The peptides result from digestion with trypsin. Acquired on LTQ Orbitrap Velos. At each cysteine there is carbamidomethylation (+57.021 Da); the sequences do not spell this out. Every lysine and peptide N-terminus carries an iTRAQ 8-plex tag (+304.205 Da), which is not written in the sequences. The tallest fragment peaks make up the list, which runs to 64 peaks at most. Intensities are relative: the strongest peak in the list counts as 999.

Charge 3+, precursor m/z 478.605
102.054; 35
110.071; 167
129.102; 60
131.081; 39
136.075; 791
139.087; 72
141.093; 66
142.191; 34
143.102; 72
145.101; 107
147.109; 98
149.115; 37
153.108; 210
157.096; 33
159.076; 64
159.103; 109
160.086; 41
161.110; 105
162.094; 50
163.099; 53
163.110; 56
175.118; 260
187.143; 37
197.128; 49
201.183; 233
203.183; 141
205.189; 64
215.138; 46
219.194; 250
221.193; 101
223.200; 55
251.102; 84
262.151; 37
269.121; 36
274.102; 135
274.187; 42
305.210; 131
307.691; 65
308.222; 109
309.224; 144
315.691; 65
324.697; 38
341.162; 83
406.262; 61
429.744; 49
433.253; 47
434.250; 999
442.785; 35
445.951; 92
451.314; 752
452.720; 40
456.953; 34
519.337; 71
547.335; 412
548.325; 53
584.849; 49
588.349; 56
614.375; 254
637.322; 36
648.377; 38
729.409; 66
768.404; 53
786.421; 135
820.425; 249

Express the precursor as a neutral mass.
Computed: 1432.793 Da. Method: (m/z − 1.00728) × 3.

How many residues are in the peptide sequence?
Length: 7 residues.

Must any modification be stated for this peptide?
No, there is none to report.

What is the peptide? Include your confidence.
EITGDYK
ID confidence: 0.99

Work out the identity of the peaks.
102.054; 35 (E immonium)
110.071; 167 (unknown)
129.102; 60 (unknown)
131.081; 39 (int TG-CO)
136.075; 791 (Y immonium)
139.087; 72 (unknown)
141.093; 66 (unknown)
142.191; 34 (unknown)
143.102; 72 (unknown)
145.101; 107 (unknown)
147.109; 98 (unknown)
149.115; 37 (unknown)
153.108; 210 (unknown)
157.096; 33 (unknown)
159.076; 64 (int TG)
159.103; 109 (unknown)
160.086; 41 (unknown)
161.110; 105 (unknown)
162.094; 50 (unknown)
163.099; 53 (unknown)
163.110; 56 (unknown)
175.118; 260 (unknown)
187.143; 37 (int IT-CO)
197.128; 49 (int IT-H2O)
201.183; 233 (unknown)
203.183; 141 (unknown)
205.189; 64 (unknown)
215.138; 46 (int IT)
219.194; 250 (unknown)
221.193; 101 (unknown)
223.200; 55 (unknown)
251.102; 84 (unknown)
262.151; 37 (unknown)
269.121; 36 (unknown)
274.102; 135 (int TGD)
274.187; 42 (unknown)
305.210; 131 (tag ion)
307.691; 65 (y2++)
308.222; 109 (unknown)
309.224; 144 (unknown)
315.691; 65 (unknown)
324.697; 38 (unknown)
341.162; 83 (unknown)
406.262; 61 (unknown)
429.744; 49 (unknown)
433.253; 47 (unknown)
434.250; 999 (b1+)
442.785; 35 (unknown)
445.951; 92 (unknown)
451.314; 752 (y1+)
452.720; 40 (unknown)
456.953; 34 (unknown)
519.337; 71 (a2+)
547.335; 412 (b2+)
548.325; 53 (unknown)
584.849; 49 (unknown)
588.349; 56 (unknown)
614.375; 254 (y2+)
637.322; 36 (unknown)
648.377; 38 (b3+)
729.409; 66 (y3+)
768.404; 53 (y4-H2O+)
786.421; 135 (y4+)
820.425; 249 (b5+)